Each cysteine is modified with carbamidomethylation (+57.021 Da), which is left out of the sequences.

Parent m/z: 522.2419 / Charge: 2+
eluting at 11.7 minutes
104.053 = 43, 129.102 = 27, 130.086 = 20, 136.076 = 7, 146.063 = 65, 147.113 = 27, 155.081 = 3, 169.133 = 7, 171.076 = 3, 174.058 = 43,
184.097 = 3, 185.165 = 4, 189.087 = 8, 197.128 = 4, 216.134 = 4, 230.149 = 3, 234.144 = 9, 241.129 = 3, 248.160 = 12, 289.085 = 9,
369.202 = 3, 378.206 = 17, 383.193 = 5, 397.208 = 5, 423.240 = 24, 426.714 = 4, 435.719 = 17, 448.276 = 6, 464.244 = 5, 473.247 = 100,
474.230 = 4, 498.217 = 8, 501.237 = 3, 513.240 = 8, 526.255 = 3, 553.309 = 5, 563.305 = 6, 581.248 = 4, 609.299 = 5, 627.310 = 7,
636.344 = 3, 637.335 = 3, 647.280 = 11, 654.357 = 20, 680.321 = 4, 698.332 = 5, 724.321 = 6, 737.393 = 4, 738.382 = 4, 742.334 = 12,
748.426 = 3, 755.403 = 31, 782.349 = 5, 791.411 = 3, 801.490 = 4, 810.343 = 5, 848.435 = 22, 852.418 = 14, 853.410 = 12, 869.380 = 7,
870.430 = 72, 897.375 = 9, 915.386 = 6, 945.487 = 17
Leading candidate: [Acetyl]-MDTTRYSK (0.90)
Modified residues: acetylation on the N-terminus; Theoretical neutral mass: 1042.4753 Da; Explained intensity: 63%; Cleavages seen: 7 of 7; Protein match: C-type lectin domain family 4 member G (CLEC4G, Q6UXB4); Protein positions: 1-8; Observed mass: 1042.469 Da; Order not fixed by the main ion series: none
Matched peaks: 147.11: y1; 234.14: y2; 397.21: y3; 553.31: y4; 654.36: y5; 755.40: y6; 378.21: y6++; 870.43: y7; 435.72: y7++; 174.06: b1; 289.09: b2; 647.28: b5; 810.34: b6; 897.38: b7; 129.10: y1-H2O; 130.09: y1-NH3; 216.13: y2-H2O; 636.34: y5-H2O; 637.34: y5-NH3; 737.39: y6-H2O; 738.38: y6-NH3; 369.20: y6-H2O++; 852.42: y7-H2O; 853.41: y7-NH3; 426.71: y7-H2O++; 146.06: a1; 782.35: a6; 869.38: a7; 513.24: prec-H2O++; 474.23: DTTR internal; 104.05: immonium M; 136.08: immonium Y

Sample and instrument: Organism of origin: Homo sapiens. Proteins were subjected to digestion with trypsin. The peptide ions were fragmented by HCD.